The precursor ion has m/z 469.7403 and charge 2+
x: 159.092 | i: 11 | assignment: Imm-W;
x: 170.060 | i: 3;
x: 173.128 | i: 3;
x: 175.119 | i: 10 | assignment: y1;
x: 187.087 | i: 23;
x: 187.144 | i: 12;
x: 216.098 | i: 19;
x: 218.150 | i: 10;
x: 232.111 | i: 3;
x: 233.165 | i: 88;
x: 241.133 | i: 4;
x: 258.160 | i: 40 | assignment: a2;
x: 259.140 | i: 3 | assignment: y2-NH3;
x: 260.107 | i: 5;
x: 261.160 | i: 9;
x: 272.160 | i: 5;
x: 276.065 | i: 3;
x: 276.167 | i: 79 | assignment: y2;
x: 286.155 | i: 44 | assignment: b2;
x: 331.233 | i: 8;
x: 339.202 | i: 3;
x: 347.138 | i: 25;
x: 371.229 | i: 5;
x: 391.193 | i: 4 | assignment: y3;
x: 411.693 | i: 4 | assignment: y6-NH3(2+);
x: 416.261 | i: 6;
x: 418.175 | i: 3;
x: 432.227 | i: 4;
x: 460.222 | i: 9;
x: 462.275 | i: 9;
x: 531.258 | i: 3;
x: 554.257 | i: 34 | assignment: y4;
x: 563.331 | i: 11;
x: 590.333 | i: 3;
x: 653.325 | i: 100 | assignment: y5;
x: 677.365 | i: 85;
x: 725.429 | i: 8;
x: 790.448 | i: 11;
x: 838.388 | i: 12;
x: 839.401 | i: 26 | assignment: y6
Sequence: VWVYDTR, almost certain
Error: +0.3 ppm
Cleavages seen: 6 of 6
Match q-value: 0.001

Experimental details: The sample: organism: Botrytis cinerea; strain: B05.10; material: mycelium; genotype: wild type; medium: YEPD; extract: anti-lactyllysine enriched tryptic peptides. Peptides were produced with trypsin as the protease. Precursors were fragmented using HCD; instrument: Q Exactive HF.